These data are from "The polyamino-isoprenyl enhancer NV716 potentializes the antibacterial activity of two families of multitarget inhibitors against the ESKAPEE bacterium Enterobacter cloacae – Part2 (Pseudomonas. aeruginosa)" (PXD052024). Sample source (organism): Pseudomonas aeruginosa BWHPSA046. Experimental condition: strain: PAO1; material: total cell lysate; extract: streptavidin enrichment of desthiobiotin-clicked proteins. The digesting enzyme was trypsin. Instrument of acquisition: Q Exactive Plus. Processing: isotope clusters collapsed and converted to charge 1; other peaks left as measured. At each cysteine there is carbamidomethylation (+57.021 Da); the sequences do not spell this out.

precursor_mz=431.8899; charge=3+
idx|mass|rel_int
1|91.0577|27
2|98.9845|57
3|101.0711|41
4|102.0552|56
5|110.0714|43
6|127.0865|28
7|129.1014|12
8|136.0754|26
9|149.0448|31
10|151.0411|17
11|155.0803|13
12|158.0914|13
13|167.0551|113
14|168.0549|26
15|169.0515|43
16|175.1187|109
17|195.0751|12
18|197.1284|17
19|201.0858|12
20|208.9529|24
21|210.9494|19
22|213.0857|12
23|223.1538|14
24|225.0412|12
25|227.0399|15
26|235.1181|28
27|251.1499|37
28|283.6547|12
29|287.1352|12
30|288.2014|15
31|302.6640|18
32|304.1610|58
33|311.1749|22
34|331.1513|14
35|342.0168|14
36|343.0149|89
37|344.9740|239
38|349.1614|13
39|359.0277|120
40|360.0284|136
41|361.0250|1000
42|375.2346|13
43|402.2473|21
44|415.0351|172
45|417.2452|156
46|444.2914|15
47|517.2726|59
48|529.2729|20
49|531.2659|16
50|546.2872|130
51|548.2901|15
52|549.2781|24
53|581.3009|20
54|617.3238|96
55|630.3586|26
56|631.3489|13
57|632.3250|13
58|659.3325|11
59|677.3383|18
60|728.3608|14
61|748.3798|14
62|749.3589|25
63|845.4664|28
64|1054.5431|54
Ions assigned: 175.1187 [y1 +R] | 304.1610 [y2 +E] | 417.2452 [y3 +I] | 546.2872 [y4 +E] | 617.3238 [y5 +A] | 349.1614 [b3 +NPH] | 549.2781 [b5 +LS] | 677.3383 [b6 +Q] | 748.3798 [b7 +A] | 158.0914 [y1-NH3] | 287.1352 [y2-NH3] | 728.3608 [y6-NH3] | 581.3009 [y10-H2O++] | 195.0751 [b2-NH3] | 331.1513 [b3-H2O] | 531.2659 [b5-H2O] | 101.0711 [imm Q] | 102.0552 [imm E] | 110.0714 [imm H]
Putative IDs:
- NPHLSQAEIER, high, 99%
Formula: C54H88N18O19; Precursor mass error: +0.4 ppm; Cleavages seen: 7 of 10; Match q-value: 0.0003; Protein match: Agmatine deiminase (aguA, Q9I6J9); Residues: 181-191; Protein's organism: Pseudomonas aeruginosa; Observed mass: 1292.648 Da